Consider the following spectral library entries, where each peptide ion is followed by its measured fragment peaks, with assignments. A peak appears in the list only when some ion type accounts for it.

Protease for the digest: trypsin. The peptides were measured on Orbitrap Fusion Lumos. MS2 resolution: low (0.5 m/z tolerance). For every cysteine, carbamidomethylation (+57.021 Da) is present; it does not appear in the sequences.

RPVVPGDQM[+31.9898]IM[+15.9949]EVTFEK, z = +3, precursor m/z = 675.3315
120.2 8 immonium F
129.2 11 a1 or y1-H2O
147.1 17 y1
258.2 13 y2-H2O
276.2 17 y2
353.3 13 b3
423.2 19 y3
424.3 35 a4
452.3 100 b4
453.3 22 b4 isotope
497.9 8 b9-H2O^2 or y8-H2O^2
506.9 36 y8^2 or b9^2
524.3 36 y4
525.3 10 y4 isotope
606.4 14 b6
623.4 18 y5
624.4 8 y5 isotope
637.0 8 b11^2
669.5 7 precursor-H2O^3
721.4 44 b7
722.4 18 b7 isotope
752.5 20 y6
753.5 11 y6 isotope
787.1 12 y13^2
849.5 27 b8
850.4 12 b8 isotope
899.4 21 y7
900.4 12 y7 isotope
1012.6 26 y8 or b9
Conf.: 0.90